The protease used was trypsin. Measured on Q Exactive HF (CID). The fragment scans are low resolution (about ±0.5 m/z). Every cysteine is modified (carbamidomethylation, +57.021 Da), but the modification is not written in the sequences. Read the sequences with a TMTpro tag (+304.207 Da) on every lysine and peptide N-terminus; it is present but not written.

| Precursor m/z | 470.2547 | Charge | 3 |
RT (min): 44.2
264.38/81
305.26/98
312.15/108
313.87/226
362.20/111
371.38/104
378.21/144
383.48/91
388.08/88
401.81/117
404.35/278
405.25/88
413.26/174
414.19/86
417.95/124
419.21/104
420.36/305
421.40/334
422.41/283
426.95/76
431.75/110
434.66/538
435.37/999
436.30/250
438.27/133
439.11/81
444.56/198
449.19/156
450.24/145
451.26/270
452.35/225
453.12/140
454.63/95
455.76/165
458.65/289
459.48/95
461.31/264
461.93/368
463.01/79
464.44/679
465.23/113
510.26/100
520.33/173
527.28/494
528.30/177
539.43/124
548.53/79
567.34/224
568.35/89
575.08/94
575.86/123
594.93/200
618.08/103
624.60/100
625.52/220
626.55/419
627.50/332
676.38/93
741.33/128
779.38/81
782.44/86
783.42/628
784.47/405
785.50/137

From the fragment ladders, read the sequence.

Precursor (3+) at m/z 470.2547: neutral mass 1407.742 Da.

y series | from C-terminus | start H2O + H+ (19.018):
y2 312.15: +293.13 = a gap that may be H + R (this step gives no order)
y3 413.26: +101.11 = T
y4 527.28: +114.02 = N
y6 741.33: +214.05 = a gap that may be D + V, or L/I + T (this step gives no order)
Remainder from the last y ion to MH+: 667.42 = an unread stretch

b series, read from the N-terminus, starting from a proton (1.007):
b1 404.35: +403.34 = V with the terminal +304.21
b2 567.34: +162.99 = Y
b4 783.42: +216.08 = a gap that may be D + T, or E + S (this step gives no order)

Joining the ladders at b 567.34 and y 741.33: 101.09 = T
Joining the ladders at b 783.42 and y 741.33: 114.99 = D
Joining the ladders at b 783.42 and y 527.28: 99.06 = V

Partial sequence: VYTDVNT[gap 293.13].

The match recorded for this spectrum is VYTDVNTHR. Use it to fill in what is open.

Gap 293.13 -> HR (293.160)
The peptide's calculated mass is 1407.743 Da.

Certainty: 99%
Identified fragments:
mz,ion
464.44,parent-H2O 3+
783.42,b(4)
527.28,y(4)
784.47,b(4) isotope
404.35,b(1)
313.87,y(5) 2+
567.34,b(2)
528.30,y(4) isotope
413.26,y(3)
741.33,y(6)
312.15,y(2)
371.38,y(6) 2+
618.08,b(8) 2+
568.35,b(2) isotope
405.25,b(1) isotope
264.38,y(4) 2+